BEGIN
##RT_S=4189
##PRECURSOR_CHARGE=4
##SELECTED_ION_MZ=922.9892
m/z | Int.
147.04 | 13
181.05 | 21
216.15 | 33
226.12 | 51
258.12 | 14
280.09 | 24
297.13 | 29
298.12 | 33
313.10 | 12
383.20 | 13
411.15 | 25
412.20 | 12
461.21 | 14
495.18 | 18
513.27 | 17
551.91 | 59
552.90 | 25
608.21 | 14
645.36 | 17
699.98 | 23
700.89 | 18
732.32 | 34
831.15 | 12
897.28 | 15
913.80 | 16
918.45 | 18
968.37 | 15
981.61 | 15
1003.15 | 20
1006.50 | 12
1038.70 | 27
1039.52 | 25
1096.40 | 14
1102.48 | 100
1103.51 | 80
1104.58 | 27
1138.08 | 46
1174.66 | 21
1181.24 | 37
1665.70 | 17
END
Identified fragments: 147.04: y1 +K, 461.21: y4 +SVQ, 645.36: y6 +IA, 732.32: y7 +S, 918.45: y9 +SV, 1102.48: y11 +PS, 551.91: y11^2, 699.98: y14^2 +PQA, 216.15: b2 +SQ, 313.10: b3 +P, 513.27: b5 +TV, 1096.40: b11, 968.37: b18^2, 258.12: y2-NH3, 1174.66: y23-H2O^2, 495.18: b5-H2O, 608.21: b6-H2O, 1103.51: y11 isotope
Putative IDs:
1. SQPTVLPSQASVQPNRPFAVDAPQAPSSVSIASVQK [0.90]
Mods: none | Molecular formula: C161H262N46O53 | Monoisotopic mass: 3687.9220 Da | Backbone bonds with an ion: 12 of 35 | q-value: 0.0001 | Protein: Nuclear pore complex protein Nup214 (MGC52541, Q7ZWQ9) | Residues: 637-672 | Species: Xenopus laevis | Measured neutral mass: 3687.928 Da | Stretches of unproven order: S1-Q2, T4-V5, L6-S11, V12-F18, A19-A22, P23-A25, P26-S27, S28-V29, I31-A32, S33-Q35

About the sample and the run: Sample source (organism): Xenopus laevis. The sample: material: egg extract; extract: biotinylated H3.3 N-terminal tail peptide pull-down, streptavidin beads. Digested with trypsin. The peptide ions were fragmented by HCD; the mass spectrometer was Orbitrap Fusion. Fragment m/z values are accurate only to about 0.5.